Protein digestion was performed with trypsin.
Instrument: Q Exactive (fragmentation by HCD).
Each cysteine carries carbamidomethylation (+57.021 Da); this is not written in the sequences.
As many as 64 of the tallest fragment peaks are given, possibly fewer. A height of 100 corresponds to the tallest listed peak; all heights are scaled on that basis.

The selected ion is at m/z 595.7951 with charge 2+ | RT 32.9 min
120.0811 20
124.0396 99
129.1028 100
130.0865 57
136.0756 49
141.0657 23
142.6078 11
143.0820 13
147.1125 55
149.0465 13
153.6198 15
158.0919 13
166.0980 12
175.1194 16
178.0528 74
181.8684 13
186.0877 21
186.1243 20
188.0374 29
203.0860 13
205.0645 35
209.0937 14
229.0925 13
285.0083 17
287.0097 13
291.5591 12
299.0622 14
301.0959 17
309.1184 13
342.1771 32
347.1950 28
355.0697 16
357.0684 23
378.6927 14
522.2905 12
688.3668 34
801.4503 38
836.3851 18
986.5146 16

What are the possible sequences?
GM(ox)NALNNLAEK
Match probability: 99%
Other contenders: nothing close

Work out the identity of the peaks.
mz,ion
129.10,y1-H2O
130.09,y1-NH3
141.07,b2-CH4SO
147.11,y1
205.06,b2
301.10,b3-H2O
342.18,internal-LNN
347.20,y3
688.37,y6
801.45,y7
986.51,y9

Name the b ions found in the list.
b2.

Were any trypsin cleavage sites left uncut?
There are none.

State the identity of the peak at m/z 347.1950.
That's y3 at m/z 347.1950, in other words the last 3 residues (AEK), charge 1+.